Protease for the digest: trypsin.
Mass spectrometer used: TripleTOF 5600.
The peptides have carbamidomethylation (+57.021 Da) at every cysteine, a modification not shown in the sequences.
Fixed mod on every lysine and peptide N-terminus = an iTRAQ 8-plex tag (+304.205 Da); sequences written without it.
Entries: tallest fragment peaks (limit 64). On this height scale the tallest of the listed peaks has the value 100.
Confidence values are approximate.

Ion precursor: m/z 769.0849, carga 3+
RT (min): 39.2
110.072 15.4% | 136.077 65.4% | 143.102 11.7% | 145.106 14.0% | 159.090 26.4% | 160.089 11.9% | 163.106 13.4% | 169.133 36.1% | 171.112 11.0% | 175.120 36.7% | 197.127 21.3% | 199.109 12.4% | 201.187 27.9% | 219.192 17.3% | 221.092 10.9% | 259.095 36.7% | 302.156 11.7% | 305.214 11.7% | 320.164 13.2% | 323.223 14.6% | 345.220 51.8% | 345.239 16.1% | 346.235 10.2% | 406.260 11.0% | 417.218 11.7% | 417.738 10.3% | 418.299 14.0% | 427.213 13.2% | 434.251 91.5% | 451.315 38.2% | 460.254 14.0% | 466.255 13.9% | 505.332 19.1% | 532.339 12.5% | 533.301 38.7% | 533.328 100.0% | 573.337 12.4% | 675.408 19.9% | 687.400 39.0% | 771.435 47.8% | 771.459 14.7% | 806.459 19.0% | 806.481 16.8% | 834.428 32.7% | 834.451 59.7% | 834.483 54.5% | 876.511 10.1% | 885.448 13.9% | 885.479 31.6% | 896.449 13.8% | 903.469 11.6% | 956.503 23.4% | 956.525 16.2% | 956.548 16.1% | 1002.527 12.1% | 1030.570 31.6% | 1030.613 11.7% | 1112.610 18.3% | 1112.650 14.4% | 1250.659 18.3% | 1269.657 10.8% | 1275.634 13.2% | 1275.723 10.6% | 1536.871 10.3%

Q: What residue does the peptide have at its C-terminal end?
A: That is arginine (R).

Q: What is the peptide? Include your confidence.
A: {"EVPGFPVYGVANPTIDGIR": "very strong"}

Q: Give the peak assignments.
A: 136.077 = immonium Y, 169.133 = int VP-CO, 171.112 = int VA, 175.120 = y1, 197.127 = int VP, 199.109 = int PT, 221.092 = int YG, 305.214 = intact tag, 320.164 = int VYG, 345.220 = y3, 406.260 = a1, 434.251 = b1, 460.254 = y4, 505.332 = a2, 533.328 = b2, 573.337 = y5, 687.400 = b4, 771.435 = y7, 834.451 = b5, 885.479 = y8, 956.525 = y9, 1030.570 = b7, 1112.610 = y11, 1250.659 = b9

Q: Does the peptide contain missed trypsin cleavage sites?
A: None.

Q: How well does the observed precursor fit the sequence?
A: The calculated value is m/z 769.0880, and the resulting error is -4.0 ppm.

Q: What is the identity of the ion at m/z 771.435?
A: You are looking at y7 at m/z 771.435, which corresponds to the last 7 residues (PTIDGIR), charge 1+.

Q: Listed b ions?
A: b1, b2, b4, b5, b7 and b9.